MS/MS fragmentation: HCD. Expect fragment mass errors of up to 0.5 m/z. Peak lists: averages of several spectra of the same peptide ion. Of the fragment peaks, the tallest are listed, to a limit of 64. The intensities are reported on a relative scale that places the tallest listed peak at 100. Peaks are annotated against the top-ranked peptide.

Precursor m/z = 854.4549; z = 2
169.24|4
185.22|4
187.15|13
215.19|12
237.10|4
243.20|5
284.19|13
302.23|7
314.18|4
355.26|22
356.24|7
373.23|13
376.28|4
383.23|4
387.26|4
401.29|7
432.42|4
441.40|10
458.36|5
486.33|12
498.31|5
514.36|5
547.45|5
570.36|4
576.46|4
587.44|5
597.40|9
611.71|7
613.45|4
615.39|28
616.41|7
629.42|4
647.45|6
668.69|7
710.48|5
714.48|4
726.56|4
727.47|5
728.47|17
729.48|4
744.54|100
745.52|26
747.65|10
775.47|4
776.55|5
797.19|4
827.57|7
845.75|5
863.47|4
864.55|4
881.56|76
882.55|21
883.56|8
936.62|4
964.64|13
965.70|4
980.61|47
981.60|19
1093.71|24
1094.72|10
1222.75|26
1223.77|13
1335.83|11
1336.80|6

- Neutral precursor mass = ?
  1706.895 Da, i.e. (m/z − 1.00728) × 2.

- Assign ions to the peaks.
  y7 at 744.54, y8 at 881.56, y9 at 980.61, b6 at 615.39, y7 isotope at 745.52, y11 at 1222.75, y10 at 1093.71, b4-H2O at 355.26, y8 isotope at 882.55, y9 isotope at 981.60, b7 at 728.47, y11 isotope at 1223.77, b3-H2O at 284.19, b4 at 373.23, a2 at 187.15, b9 at 964.64, b5 at 486.33, b2 at 215.19, y12 at 1335.83, y10 isotope at 1094.72, y8++ at 441.40, y14++ at 747.65, b6-H2O at 597.40, b8 at 827.57, b6 isotope at 616.41, b3 at 302.23, y12++ at 668.69, y12 isotope at 1336.80, y6 at 647.45, b7-H2O at 710.48, y7-NH3 at 727.47, a5 at 458.36, a6 at 587.44, y10++ at 547.45, b9 isotope at 965.70, y8-H2O at 863.47, b7 isotope at 729.48, y5 at 576.46, y15++ at 797.19, a9 at 936.62, y3 at 376.28, y6-H2O at 629.42, y7-H2O at 726.56

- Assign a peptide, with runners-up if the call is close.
  DVSALEIVHPASINSR
Estimated confidence: confident, 99%

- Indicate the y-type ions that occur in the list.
  y3, y5, y6, y7, y8, y9, y10, y11, y12, y14 and y15.

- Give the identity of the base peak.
  At m/z 744.54 the ion is y7, which denotes the last 7 residues (PASINSR), charge 1+.